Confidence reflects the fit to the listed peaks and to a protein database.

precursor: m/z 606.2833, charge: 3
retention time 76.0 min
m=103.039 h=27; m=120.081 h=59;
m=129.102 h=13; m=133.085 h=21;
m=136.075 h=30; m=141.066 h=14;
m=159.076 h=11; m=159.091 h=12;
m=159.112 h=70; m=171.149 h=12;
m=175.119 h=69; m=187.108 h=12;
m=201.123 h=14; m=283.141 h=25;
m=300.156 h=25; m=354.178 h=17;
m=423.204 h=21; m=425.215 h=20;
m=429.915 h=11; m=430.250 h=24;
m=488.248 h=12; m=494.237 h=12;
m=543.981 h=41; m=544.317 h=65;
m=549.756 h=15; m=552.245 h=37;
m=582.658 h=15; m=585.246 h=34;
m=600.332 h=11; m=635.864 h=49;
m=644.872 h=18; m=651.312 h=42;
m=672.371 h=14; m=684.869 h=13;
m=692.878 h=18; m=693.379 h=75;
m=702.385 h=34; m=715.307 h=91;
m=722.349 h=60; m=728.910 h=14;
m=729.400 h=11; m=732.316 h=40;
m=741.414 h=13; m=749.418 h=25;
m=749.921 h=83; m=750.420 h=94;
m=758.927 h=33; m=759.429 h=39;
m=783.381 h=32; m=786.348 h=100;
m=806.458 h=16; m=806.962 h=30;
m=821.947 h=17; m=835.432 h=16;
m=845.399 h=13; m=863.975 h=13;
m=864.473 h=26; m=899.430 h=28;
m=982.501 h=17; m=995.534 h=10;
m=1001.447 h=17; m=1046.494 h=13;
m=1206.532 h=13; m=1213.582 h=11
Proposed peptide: SVPANAAC[Carbamidomethyl]FLAYEM[Oxidation]TR [high]
Mods: carbamidomethylation on C8 and oxidation on M14
Molecular formula: C78H121N21O25S2
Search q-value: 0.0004
From protein: Mitochondrial carnitine/acylcarnitine carrier-like protein (KIW84_023946, A0A9D5B751)
Location: 278-293
Organism: Pisum sativum
Stretches of unproven order: S1-V2, P3-A7, M14-T15
Interpreted peaks: 175.119 (y1), 423.204 (y3), 552.245 (y4), 715.307 (y5), 786.348 (y6), 899.430 (y7), 1046.494 (y8), 1206.532 (y9), 187.108 (b2), 488.248 (y4-CH4SO), 651.312 (y5-CH4SO), 722.349 (y6-CH4SO), 835.432 (y7-CH4SO), 982.501 (y8-CH4SO), 159.112 (a2), 283.141 (internal PAN), 354.178 (internal PANA), 425.215 (internal PANAA), 585.246 (internal PANAAC[Carbamidomethyl]), 120.081 (Imm-F), 136.075 (Imm-Y)

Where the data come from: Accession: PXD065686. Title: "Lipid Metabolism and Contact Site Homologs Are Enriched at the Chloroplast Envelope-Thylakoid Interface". The sample derives from Lathyrus oleraceus. Recorded for this sample: material: chloroplast membrane fraction; extract: sucrose gradient membrane fraction, in-gel tryptic digest. Proteins were subjected to digestion with trypsin. The spectra were recorded on Orbitrap Eclipse.